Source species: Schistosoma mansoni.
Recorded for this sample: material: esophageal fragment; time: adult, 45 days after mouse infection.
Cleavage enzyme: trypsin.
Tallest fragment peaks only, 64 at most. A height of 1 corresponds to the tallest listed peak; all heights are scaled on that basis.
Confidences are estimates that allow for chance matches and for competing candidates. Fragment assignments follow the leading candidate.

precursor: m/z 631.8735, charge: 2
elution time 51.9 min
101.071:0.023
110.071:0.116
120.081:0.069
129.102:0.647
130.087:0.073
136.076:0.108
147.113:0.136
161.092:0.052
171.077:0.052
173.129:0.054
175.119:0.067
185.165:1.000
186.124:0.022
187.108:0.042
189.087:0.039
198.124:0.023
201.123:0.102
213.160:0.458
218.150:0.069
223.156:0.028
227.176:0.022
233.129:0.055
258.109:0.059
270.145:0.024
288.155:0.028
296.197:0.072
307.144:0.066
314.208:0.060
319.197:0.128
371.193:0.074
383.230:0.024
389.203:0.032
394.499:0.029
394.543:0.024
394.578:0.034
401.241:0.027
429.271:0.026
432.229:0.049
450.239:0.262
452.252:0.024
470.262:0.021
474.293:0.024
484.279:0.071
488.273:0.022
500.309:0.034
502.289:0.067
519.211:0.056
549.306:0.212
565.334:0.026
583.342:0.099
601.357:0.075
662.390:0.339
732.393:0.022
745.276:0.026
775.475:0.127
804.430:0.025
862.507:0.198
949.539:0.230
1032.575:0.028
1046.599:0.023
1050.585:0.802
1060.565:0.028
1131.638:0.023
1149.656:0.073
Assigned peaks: y1 +K (147.113) | y2 +A (218.150) | y3 +T (319.197) | y4 +M (450.239) | y5 +V (549.306) | y6 +L (662.390) | y7 +I (775.475) | y8 +S (862.507) | y9 +S (949.539) | y10 +T (1050.585) | y11 +V (1149.656) | b2 +IV (213.160) | b3 +T (314.208) | b4 +S (401.241) | b5 +S (488.273) | b6 +I (601.357) | y1-H2O (129.102) | y1-NH3 (130.087) | y2-NH3 (201.123) | y4-H2O (432.229) | y10-H2O (1032.575) | y11-H2O (1131.638) | b3-H2O (296.197) | b4-H2O (383.230) | b5-H2O (470.262) | b6-H2O (583.342) | a2 (185.165) | internal TS-CO (161.092) | internal TS-H2O (171.077) | internal TS (189.087) | internal IL (227.176) | internal VTS-H2O (270.145) | internal VTS (288.155) | internal TSSI (389.203)
Possible sequences:
1. IVTSSILVMTAK	99%
Modified residues: none | Elemental formula: C56H103N13O17S | Calculated monoisotopic mass: 1261.7316 Da | Explained intensity: 81% | Bonds covered: 11 of 11 | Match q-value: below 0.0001 | Precursor neutral mass: 1261.732 Da